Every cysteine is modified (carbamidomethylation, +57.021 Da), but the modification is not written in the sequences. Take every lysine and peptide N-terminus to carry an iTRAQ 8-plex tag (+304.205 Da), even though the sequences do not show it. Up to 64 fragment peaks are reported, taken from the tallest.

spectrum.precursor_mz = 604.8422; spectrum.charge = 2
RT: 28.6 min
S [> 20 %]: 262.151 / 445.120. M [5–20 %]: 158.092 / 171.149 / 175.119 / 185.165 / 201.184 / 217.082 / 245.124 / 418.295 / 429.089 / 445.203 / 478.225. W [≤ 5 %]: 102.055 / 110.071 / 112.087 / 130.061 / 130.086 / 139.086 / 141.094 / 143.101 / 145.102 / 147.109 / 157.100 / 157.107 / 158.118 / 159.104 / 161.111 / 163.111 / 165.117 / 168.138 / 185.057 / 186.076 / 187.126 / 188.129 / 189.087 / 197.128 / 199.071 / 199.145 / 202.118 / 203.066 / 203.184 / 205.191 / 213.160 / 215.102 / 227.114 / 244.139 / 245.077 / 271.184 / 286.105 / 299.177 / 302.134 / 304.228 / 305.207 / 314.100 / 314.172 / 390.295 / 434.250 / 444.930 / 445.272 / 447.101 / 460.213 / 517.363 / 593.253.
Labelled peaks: 175.119 (y1); 262.151 (y2); 478.225 (y4); 593.253 (y5); 418.295 (b1); 517.363 (b2); 157.107 (y1-H2O); 158.092 (y1-NH3); 244.139 (y2-H2O); 245.124 (y2-NH3); 460.213 (y4-H2O); 302.134 (VDS internal); 314.172 (VVD internal); 102.055 (Imm-E); 112.087 (Imm-R-NH3); 305.207 (whole tag)
Candidates:
* IVVDSESR	very high, 99%
Formula: C44[13C]7H89N14[15N]O18
Matched intensity: 29%
Bonds covered: 6 of 7
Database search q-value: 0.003
Measured neutral mass: 1207.670 Da
Order not fixed by the main ion series: S5-E6

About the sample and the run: Derived from Rattus rattus. Conditions of this sample: material: INS-1E insulinoma cells; strain: INS-1E. The peptides result from digestion with trypsin. MS/MS on LTQ Orbitrap Velos, fragmentation by HCD.